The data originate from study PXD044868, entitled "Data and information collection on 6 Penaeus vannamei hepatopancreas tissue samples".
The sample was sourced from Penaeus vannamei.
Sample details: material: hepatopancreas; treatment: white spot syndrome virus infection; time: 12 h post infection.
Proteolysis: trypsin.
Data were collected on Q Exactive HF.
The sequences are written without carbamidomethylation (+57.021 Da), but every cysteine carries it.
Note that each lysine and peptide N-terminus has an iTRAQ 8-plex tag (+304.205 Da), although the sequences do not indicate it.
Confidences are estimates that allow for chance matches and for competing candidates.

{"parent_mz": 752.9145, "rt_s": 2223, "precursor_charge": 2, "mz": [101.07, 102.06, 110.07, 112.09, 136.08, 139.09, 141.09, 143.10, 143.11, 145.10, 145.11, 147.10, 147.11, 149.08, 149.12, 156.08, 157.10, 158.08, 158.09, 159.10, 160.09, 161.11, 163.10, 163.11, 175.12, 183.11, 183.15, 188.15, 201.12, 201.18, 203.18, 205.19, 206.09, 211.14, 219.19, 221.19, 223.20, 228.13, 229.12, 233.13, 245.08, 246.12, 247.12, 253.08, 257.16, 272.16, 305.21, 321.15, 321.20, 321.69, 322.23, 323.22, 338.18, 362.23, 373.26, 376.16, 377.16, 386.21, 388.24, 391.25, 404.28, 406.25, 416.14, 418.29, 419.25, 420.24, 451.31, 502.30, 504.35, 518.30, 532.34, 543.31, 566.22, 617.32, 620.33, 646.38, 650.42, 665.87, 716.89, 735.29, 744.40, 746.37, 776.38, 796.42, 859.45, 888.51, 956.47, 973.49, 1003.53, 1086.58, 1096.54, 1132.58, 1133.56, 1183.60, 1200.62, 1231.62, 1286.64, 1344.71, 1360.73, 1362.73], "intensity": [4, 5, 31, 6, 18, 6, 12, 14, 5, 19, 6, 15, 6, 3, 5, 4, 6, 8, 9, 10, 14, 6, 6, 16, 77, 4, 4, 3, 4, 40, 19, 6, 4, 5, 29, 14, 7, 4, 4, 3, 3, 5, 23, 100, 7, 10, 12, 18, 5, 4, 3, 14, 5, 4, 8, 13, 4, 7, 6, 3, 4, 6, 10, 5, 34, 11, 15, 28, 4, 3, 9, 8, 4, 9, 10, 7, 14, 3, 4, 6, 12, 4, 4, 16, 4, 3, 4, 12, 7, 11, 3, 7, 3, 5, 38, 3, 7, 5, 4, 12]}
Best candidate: NINLEDEVVR 0.99
Formula: C57[13C]7H109N18[15N]O22; Theoretical neutral mass: 1503.8200 Da; Intensity explained: 25%; Protein: NAD(P) transhydrogenase, mitochondrial (C7M84_023455, A0A3R7QM12); Residues: 406-415; Stretches of unproven order: none
Assignments:
* 175.12 = y1
* 373.26 = y3
* 502.30 = y4
* 617.32 = y5
* 746.37 = y6
* 859.45 = y7
* 973.49 = y8
* 1086.58 = y9
* 419.25 = b1
* 532.34 = b2
* 646.38 = b3
* 888.51 = b5
* 1003.53 = b6
* 1132.58 = b7
* 158.09 = y1-NH3
* 257.16 = y2-NH3
* 956.47 = y8-NH3
* 504.35 = a2
* 744.40 = parent-NH3++
* 102.06 = immonium E
* 112.09 = immonium R-NH3